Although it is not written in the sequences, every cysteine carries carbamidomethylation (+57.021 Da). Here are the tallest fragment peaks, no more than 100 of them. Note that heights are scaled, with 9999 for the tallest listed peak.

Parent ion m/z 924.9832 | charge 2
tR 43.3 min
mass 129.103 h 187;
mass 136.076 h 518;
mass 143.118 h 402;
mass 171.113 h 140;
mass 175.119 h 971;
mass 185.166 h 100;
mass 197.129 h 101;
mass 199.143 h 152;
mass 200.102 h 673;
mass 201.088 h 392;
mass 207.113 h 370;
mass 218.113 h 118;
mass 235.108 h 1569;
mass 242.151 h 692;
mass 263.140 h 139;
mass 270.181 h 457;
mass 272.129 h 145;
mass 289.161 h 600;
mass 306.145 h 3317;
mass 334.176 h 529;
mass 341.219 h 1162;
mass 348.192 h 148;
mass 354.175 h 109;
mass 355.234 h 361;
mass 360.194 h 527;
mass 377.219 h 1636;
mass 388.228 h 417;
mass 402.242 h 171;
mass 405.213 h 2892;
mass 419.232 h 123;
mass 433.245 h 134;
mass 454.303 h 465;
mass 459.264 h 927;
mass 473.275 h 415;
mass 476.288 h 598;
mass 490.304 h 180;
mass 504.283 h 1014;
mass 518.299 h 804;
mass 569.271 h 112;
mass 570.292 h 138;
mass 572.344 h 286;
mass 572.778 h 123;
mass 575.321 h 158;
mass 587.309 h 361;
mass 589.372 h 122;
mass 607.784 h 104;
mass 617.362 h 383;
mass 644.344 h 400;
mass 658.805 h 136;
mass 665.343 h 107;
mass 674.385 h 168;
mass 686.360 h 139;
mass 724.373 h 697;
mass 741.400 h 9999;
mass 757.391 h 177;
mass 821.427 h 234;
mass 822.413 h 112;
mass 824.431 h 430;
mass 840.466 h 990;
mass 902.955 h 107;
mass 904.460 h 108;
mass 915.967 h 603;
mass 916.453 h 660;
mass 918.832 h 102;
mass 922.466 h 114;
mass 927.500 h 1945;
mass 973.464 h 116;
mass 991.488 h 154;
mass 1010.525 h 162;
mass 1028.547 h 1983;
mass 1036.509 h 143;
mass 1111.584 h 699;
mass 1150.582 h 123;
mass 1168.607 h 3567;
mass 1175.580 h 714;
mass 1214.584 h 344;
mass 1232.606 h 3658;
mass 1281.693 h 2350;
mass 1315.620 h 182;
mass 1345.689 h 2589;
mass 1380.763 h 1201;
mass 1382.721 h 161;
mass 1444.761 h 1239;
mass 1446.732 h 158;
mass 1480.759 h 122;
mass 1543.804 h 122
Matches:
  YAAVVLGM[Oxidation]TSVPGQAVNR, 0.99
Calculated monoisotopic mass: 1847.9564 Da
Precursor mass error: -2.4 ppm
Matched intensity: 85%
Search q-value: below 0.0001
Measured neutral mass: 1847.952 Da
Order taken from the database: Y1-A2, G13-Q14
Fragment ions: 741.400 = y(7); 1232.606 = y(12); 1168.607 = y(12)-CH4SO; 306.145 = b(3); 405.213 = b(4); 1345.689 = y(13); 1281.693 = y(13)-CH4SO; 1028.547 = y(10); 927.500 = y(9); 377.219 = a(4); 235.108 = b(2); 1444.761 = y(14); 1380.763 = y(14)-CH4SO; 341.219 = internal-AAVV; 504.283 = b(5); 840.466 = y(8); 175.119 = y(1); 459.264 = y(4); 1175.580 = y(11); 1111.584 = y(11)-CH4SO; 724.373 = y(7)-NH3; 242.151 = internal-AAV; 200.102 = internal-QA; 915.967 = parent-H2O++; 289.161 = y(2); 476.288 = a(5); 136.076 = Y immonium; 270.181 = internal-AVV; 388.228 = y(3); 143.118 = internal-AV-CO; 644.344 = y(6); 617.362 = b(6); 207.113 = a(2); 1214.584 = y(12)-H2O; 821.427 = b(8); 674.385 = b(7); 1010.525 = y(10)-H2O; 991.488 = b(10)-H2O; 199.143 = internal-VV; 171.113 = internal-AV; 570.292 = y(5)-NH3; 589.372 = a(6); 1543.804 = y(15); 922.466 = b(9); 354.175 = internal-PGQA; 904.460 = b(9)-H2O; 197.129 = internal-VP

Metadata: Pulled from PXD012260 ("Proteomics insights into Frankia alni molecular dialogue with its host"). The sample was sourced from Frankia alni ACN14a. Conditions of this sample: strain: ACN14a. Digestion of the proteins employed trypsin. The instrument used was Q Exactive.